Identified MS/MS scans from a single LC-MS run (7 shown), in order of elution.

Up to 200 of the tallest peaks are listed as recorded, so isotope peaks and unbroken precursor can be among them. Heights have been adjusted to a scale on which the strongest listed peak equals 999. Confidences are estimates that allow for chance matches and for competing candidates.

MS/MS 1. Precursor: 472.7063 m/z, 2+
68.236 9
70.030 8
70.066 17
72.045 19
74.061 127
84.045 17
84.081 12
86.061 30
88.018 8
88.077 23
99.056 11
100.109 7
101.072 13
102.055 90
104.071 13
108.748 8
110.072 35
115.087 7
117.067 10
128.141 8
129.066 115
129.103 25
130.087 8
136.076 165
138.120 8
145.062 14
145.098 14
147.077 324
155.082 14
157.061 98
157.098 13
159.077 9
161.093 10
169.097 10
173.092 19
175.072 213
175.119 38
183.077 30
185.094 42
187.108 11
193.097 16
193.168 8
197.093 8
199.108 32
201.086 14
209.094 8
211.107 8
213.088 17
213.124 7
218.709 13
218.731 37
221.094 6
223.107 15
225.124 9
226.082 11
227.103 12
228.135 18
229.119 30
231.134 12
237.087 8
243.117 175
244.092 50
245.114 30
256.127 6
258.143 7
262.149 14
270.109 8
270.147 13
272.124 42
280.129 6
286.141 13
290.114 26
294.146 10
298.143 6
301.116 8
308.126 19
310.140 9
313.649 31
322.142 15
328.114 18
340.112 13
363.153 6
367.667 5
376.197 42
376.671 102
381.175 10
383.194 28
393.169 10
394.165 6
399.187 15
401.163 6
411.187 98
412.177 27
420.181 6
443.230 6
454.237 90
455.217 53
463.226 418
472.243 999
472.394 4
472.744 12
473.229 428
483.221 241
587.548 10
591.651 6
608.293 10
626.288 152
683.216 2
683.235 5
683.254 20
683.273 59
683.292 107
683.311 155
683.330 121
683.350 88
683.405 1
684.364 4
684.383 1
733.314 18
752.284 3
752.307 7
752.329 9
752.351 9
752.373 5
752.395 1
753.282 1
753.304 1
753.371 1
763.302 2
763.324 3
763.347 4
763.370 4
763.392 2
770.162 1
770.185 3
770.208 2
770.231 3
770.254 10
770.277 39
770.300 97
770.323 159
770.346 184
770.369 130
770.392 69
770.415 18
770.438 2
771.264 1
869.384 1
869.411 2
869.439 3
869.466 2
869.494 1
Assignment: SSSGYSNSR (prob. 0.99)
Ions assigned: 117.067 -> int(SG-CO) | 136.076 -> Imm-Y | 145.062 -> int(SG) | 147.077 -> a(2) | 157.061 -> b(2)-H2O | 175.072 -> b(2) | 175.119 -> y(1) | 193.097 -> int(GY-CO) | 221.094 -> int(GY) | 223.107 -> y(4)-H2O^2 | 244.092 -> b(3)-H2O | 262.149 -> y(2) | 290.114 -> int(SGY-H2O) | 301.116 -> b(4)-H2O | 308.126 -> int(SGY) | 313.649 -> y(5)^2 | 376.197 -> y(3) | 376.671 -> y(7)-H2O^2 | 420.181 -> y(8)-H2O^2 | 463.226 -> y(4) | 626.288 -> y(5) | 683.254 -> b(7) | 683.311 -> y(6) | 752.284 -> b(8)-H2O | 752.329 -> y(7)-H2O | 770.300 -> b(8) | 770.346 -> y(7)

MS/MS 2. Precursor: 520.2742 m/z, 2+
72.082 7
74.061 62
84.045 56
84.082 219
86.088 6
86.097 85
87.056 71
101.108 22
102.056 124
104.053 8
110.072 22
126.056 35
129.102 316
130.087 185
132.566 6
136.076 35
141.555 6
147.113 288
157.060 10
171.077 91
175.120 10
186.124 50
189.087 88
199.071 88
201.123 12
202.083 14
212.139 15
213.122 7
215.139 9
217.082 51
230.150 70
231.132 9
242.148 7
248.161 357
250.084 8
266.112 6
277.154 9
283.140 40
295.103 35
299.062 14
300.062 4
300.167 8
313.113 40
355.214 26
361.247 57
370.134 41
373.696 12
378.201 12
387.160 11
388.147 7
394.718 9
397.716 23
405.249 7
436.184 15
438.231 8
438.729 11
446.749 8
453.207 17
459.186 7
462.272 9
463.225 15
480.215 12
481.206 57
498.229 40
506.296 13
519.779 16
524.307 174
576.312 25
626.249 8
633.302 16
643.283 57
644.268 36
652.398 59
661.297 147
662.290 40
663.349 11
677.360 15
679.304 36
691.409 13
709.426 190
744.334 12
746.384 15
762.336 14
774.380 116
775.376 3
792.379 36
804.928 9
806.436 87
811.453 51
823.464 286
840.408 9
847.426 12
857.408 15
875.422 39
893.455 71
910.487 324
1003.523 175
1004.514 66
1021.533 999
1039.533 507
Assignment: ESNGKYITK (prob. 0.99)
Ions assigned: 74.061 -> Imm-T | 84.045 -> Imm-E-H2O | 84.082 -> Imm-K-NH3 | 86.097 -> Imm-L/I | 87.056 -> Imm-N | 101.108 -> Imm-K | 102.056 -> a(1) | 129.102 -> y(1)-H2O | 130.087 -> y(1)-NH3 | 136.076 -> Imm-Y | 147.113 -> y(1) | 186.124 -> int(GK) | 189.087 -> a(2) | 199.071 -> b(2)-H2O | 202.083 -> int(SN) | 215.139 -> int(IT) | 217.082 -> b(2) | 230.150 -> y(2)-H2O | 231.132 -> y(2)-NH3 | 248.161 -> y(2) | 277.154 -> int(YI) | 300.167 -> int(NGK) | 313.113 -> b(3)-H2O | 355.214 -> y(6)^2 | 361.247 -> y(3) | 370.134 -> b(4)-H2O | 378.201 -> int(YIT) | 388.147 -> b(4) | 405.249 -> int(KYI) | 446.749 -> y(8)-H2O^2 | 462.272 -> int(GKYI) | 498.229 -> b(5)-H2O | 506.296 -> y(4)-H2O | 524.307 -> y(4) | 652.398 -> y(5) | 661.297 -> b(6)-H2O | 662.290 -> b(6)-NH3 | 679.304 -> b(6) | 691.409 -> y(6)-H2O | 709.426 -> y(6) | 774.380 -> b(7)-H2O | 775.376 -> b(7)-H2O 13C | 792.379 -> b(7) | 806.436 -> y(7)-NH3 | 823.464 -> y(7) | 875.422 -> b(8)-H2O | 893.455 -> y(8)-NH3 | 910.487 -> y(8)

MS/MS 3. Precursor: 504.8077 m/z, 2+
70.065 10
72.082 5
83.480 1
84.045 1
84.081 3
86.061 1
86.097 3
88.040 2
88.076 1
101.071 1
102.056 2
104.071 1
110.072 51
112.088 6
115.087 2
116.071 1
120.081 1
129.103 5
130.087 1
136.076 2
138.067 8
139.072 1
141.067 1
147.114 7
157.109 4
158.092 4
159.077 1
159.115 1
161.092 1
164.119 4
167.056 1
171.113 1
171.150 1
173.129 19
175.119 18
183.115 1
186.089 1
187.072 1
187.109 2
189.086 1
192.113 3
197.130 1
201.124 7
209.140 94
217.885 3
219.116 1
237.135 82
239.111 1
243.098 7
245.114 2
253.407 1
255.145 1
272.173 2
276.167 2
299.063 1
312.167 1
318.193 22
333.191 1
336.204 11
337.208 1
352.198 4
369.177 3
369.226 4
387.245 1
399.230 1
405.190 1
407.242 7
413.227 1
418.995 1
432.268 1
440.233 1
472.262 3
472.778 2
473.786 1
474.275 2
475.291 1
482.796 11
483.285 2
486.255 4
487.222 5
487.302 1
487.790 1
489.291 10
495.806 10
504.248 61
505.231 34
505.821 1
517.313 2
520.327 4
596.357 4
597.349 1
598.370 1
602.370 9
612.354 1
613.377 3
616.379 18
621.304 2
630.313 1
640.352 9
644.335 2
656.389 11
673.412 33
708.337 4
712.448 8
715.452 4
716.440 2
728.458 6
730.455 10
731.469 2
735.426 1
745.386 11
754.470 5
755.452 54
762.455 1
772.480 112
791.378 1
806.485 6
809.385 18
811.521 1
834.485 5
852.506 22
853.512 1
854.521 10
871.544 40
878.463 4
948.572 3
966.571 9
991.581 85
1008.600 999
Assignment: HVVAIGRTR (prob. 0.99)
Ions assigned: 72.082 -> Imm-V | 86.097 -> Imm-L/I | 110.072 -> Imm-H | 112.088 -> Imm-R-NH3 | 157.109 -> y(1)-H2O | 158.092 -> y(1)-NH3 | 175.119 -> y(1) | 209.140 -> a(2) | 237.135 -> b(2) | 276.167 -> y(2) | 318.193 -> b(3)-H2O | 336.204 -> b(3) | 337.208 -> b(3) 13C | 407.242 -> b(4) | 432.268 -> y(3) | 472.262 -> y(4)-NH3 | 489.291 -> y(4) | 495.806 -> prec-H2O^2 | 520.327 -> b(5) | 602.370 -> y(5) | 656.389 -> y(6)-NH3 | 673.412 -> y(6) | 754.470 -> y(7)-H2O | 755.452 -> y(7)-NH3 | 772.480 -> y(7) | 854.521 -> y(8)-NH3 | 871.544 -> y(8)
Probably co-isolated: NAARVQPPR (2+), giving 186.089 -> b(2) | 272.173 -> y(2) | 369.226 -> y(3) | 413.227 -> b(4) | 596.357 -> y(5) | 640.352 -> b(6)

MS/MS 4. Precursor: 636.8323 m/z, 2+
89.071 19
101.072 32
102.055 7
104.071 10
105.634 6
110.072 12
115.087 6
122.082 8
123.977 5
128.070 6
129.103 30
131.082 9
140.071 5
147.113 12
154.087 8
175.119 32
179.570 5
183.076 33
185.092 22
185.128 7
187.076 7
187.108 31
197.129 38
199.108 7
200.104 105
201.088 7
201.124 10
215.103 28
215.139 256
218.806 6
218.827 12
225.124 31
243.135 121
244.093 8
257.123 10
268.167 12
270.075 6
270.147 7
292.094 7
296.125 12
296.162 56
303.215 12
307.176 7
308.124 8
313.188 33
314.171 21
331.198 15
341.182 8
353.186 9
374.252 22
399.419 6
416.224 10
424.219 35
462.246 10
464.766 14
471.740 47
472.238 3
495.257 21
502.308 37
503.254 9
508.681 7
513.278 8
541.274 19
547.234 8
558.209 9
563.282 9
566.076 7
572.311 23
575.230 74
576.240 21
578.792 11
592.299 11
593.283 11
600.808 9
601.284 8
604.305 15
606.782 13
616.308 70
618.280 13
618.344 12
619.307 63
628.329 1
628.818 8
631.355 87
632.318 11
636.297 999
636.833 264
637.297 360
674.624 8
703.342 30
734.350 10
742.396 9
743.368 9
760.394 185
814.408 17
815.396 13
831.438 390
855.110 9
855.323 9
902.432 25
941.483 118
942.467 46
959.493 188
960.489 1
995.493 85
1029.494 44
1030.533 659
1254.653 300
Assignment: EIAQAEEQARK (prob. 0.99)
Ions assigned: 101.072 -> Imm-Q | 102.055 -> a(1) | 129.103 -> y(1)-H2O | 147.113 -> y(1) | 183.076 -> int(AE-H2O) | 185.128 -> int(IA) | 200.104 -> int(AQ) | 201.088 -> int(AE) | 215.139 -> a(2) | 225.124 -> b(2)-H2O | 243.135 -> b(2) | 296.162 -> b(3)-H2O | 303.215 -> y(2) | 307.176 -> y(5)-H2O^2 | 313.188 -> int(IAQ) | 314.171 -> b(3) | 374.252 -> y(3) | 416.224 -> y(7)^2 | 424.219 -> b(4)-H2O | 471.740 -> y(8)-NH3^2 | 472.238 -> y(8)-NH3^2 13C | 495.257 -> b(5)-H2O | 502.308 -> y(4) | 572.311 -> y(10)^2 | 628.329 -> prec-NH3^2 | 631.355 -> y(5) | 636.833 -> prec^2 | 742.396 -> y(6)-H2O | 743.368 -> y(6)-NH3 | 760.394 -> y(6) | 814.408 -> y(7)-NH3 | 831.438 -> y(7) | 941.483 -> y(8)-H2O | 942.467 -> y(8)-NH3 | 959.493 -> y(8) | 960.489 -> y(8) 13C | 1030.533 -> y(9)

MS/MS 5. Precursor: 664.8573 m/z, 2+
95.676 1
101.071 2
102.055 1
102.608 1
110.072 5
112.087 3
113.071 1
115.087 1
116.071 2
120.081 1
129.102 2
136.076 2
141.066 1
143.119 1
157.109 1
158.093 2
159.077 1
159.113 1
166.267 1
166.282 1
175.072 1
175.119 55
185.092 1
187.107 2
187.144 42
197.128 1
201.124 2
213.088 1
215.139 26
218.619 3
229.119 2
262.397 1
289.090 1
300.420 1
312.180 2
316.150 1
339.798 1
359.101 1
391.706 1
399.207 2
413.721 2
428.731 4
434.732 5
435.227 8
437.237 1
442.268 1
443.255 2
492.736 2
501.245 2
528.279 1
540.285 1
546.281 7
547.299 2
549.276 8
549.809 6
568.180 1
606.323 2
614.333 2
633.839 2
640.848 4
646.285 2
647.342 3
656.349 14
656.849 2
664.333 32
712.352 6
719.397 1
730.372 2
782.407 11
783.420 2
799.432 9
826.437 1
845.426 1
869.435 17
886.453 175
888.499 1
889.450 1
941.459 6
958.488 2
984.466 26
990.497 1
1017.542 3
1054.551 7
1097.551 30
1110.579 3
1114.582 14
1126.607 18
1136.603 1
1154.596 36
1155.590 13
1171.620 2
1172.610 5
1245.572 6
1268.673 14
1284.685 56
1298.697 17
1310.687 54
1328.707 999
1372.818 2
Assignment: TIIDSPRFSHR (prob. 0.90)
Ions assigned: 110.072 -> Imm-H | 112.087 -> Imm-R-NH3 | 120.081 -> Imm-F | 157.109 -> y(1)-H2O | 158.093 -> y(1)-NH3 | 175.119 -> y(1) | 187.144 -> a(2) | 197.128 -> b(2)-H2O | 215.139 -> b(2) | 312.180 -> y(2) | 316.150 -> int(IDS) | 391.706 -> y(6)-NH3^2 | 399.207 -> y(3) | 434.732 -> y(7)-H2O^2 | 435.227 -> y(7)-NH3^2 | 443.255 -> b(4) | 492.736 -> y(8)-NH3^2 | 501.245 -> y(8)^2 | 546.281 -> y(4) | 549.276 -> y(9)-NH3^2 | 614.333 -> y(10)^2 | 656.349 -> prec-NH3^2 | 656.849 -> prec-NH3^2 13C | 782.407 -> y(6)-NH3 | 799.432 -> y(6) | 869.435 -> y(7)-NH3 | 984.466 -> y(8)-NH3 | 1017.542 -> b(9) | 1097.551 -> y(9)-NH3 | 1114.582 -> y(9) | 1126.607 -> a(10) | 1154.596 -> b(10) | 1155.590 -> b(10) 13C | 1328.707 -> prec

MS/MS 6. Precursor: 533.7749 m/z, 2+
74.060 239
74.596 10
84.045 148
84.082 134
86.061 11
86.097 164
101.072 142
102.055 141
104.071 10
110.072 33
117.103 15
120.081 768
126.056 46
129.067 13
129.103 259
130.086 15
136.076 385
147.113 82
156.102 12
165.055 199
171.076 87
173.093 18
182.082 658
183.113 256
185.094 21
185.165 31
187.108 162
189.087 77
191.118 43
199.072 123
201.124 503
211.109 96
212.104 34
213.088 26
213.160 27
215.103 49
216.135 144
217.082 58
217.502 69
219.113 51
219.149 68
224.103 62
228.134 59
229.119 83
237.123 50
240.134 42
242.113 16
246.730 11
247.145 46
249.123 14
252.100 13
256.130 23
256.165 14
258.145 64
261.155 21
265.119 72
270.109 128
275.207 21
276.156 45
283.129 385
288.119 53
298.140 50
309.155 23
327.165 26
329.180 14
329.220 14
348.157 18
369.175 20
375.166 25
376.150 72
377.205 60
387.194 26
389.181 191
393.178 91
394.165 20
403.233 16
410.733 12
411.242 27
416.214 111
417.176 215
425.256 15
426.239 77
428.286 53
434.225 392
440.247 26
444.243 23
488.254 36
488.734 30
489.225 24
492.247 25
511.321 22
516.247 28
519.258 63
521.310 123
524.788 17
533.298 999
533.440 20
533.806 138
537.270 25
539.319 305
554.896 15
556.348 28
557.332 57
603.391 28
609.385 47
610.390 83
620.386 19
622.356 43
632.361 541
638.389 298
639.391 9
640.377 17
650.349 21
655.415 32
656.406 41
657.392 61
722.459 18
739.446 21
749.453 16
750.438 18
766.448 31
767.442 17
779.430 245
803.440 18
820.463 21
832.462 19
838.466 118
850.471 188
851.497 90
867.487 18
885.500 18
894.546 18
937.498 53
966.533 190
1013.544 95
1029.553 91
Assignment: ESAFVVGTEK (prob. 0.99)
Ions assigned: 74.060 -> Imm-T | 84.045 -> Imm-E-H2O | 84.082 -> Imm-K-NH3 | 102.055 -> a(1) | 120.081 -> Imm-F | 129.103 -> y(1)-H2O | 130.086 -> y(1)-NH3 | 147.113 -> y(1) | 189.087 -> a(2) | 199.072 -> b(2)-H2O | 217.082 -> b(2) | 256.165 -> int(VVG) | 258.145 -> y(2)-H2O | 270.109 -> b(3)-H2O | 276.156 -> y(2) | 288.119 -> b(3) | 377.205 -> y(3) | 403.233 -> int(FVVG) | 416.214 -> y(4)-H2O | 417.176 -> b(4)-H2O | 434.225 -> y(4) | 516.247 -> b(5)-H2O | 632.361 -> y(6) | 779.430 -> y(7) | 832.462 -> y(8)-H2O | 850.471 -> y(8) | 937.498 -> y(9)

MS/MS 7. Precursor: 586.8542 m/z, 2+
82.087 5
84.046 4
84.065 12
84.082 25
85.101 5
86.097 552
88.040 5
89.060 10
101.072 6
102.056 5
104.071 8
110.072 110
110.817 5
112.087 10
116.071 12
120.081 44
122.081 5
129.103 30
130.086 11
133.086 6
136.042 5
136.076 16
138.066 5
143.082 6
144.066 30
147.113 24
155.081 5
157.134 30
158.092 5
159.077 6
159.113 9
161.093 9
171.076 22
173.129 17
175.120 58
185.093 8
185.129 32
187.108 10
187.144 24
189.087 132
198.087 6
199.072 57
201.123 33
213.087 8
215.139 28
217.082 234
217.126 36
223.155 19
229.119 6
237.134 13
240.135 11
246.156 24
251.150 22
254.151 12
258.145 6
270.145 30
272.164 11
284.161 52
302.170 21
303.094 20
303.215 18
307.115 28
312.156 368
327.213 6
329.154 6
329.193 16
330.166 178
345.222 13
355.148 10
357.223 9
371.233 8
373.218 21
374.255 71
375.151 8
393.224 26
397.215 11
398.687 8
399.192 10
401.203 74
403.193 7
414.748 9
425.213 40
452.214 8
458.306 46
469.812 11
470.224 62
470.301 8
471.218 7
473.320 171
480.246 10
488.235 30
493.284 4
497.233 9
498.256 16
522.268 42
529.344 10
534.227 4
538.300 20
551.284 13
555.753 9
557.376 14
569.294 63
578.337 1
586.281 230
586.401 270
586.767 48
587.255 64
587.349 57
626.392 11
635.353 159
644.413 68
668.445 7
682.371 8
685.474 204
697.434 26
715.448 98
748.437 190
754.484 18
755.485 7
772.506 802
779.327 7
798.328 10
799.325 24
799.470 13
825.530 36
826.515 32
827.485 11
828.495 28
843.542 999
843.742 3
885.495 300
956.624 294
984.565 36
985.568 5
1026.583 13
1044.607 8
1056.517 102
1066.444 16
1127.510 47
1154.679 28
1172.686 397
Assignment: DTIASVLVARK (prob. 0.99)
Ions assigned: 84.082 -> Imm-K-NH3 | 86.097 -> Imm-L/I | 88.040 -> a(1) | 112.087 -> Imm-R-NH3 | 129.103 -> y(1)-H2O | 130.086 -> y(1)-NH3 | 147.113 -> y(1) | 157.134 -> int(IA-CO) | 159.077 -> int(AS) | 159.113 -> int(SV-CO) | 185.129 -> int(IA) | 187.108 -> int(SV) | 187.144 -> int(TI-CO) | 189.087 -> a(2) | 199.072 -> b(2)-H2O | 215.139 -> int(TI) | 217.082 -> b(2) | 240.135 -> int(ASV-H2O) | 258.145 -> int(ASV) | 302.170 -> a(3) | 303.215 -> y(2) | 312.156 -> b(3)-H2O | 327.213 -> int(VAR) | 330.166 -> b(3) | 357.223 -> y(3)-NH3 | 374.255 -> y(3) | 401.203 -> b(4) | 469.812 -> y(9)-H2O^2 | 470.224 -> b(5)-H2O | 470.301 -> y(9)-NH3^2 | 473.320 -> y(4) | 488.235 -> b(5) | 529.344 -> y(10)^2 | 569.294 -> b(6)-H2O | 578.337 -> prec-NH3^2 | 668.445 -> y(6)-NH3 | 682.371 -> b(7)-H2O | 685.474 -> y(6) | 772.506 -> y(7) | 825.530 -> y(8)-H2O | 826.515 -> y(8)-NH3 | 843.542 -> y(8) | 956.624 -> y(9)
Probably co-isolated: STVHLIEFAR (2+), giving 175.120 -> y(1) | 246.156 -> y(2) | 393.224 -> y(3) | 425.213 -> b(4) | 522.268 -> y(4) | 538.300 -> b(5) | 635.353 -> y(5) | 748.437 -> y(6) | 885.495 -> y(7) | 984.565 -> y(8)

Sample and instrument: The biological source of the sample is Homo sapiens. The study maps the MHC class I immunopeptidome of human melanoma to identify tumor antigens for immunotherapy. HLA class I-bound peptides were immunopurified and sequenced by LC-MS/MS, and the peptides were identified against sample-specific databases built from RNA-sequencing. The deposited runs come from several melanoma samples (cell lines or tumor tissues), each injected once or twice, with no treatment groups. Conditions of this sample: extract: MHC class I immunoprecipitated peptides. Protease treatment was omitted before the peptides were measured. Instrument of acquisition: orbitrap.